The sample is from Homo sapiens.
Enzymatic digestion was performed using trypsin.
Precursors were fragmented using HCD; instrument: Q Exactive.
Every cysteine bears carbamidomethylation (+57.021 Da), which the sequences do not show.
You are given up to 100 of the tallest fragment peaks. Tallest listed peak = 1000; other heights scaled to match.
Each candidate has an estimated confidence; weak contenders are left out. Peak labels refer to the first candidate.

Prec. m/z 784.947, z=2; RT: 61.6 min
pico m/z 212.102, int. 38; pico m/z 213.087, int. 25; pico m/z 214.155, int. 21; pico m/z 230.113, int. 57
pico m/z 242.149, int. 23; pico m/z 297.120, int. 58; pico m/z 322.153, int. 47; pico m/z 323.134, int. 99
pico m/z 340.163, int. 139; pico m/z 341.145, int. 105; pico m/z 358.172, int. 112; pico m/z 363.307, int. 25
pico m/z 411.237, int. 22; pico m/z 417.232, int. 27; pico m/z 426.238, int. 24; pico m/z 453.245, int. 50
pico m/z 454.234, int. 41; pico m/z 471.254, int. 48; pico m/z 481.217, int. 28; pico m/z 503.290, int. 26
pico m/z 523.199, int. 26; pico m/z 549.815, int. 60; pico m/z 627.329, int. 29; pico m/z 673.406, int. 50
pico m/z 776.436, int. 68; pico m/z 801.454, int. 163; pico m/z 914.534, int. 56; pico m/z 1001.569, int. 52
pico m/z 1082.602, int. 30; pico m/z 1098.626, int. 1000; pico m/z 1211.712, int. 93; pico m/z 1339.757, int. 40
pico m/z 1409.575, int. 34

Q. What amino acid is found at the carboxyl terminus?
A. Arginine [R].

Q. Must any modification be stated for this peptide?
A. Negative.

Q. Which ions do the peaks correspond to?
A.
503.290 y4
673.406 y6
801.454 y8
914.534 y9
1001.569 y10
1098.626 y11
549.815 y11²⁺
1211.712 y12
1339.757 y13
230.113 b2
358.172 b3
471.254 b4
212.102 b2-H2O
213.087 b2-NH3
340.163 b3-H2O
341.145 b3-NH3
453.245 b4-H2O
454.234 b4-NH3
776.436 p-NH3²⁺
214.155 internal-QL-CO
242.149 internal-QL

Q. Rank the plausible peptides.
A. QTQLPSLGAGLLQSR
Match probability: 0.99
Alternatives: nothing close

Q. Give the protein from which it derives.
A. Protein transport protein Sec24B (SEC24B, O95487), residues 812 to 826.

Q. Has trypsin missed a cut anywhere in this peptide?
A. There are none.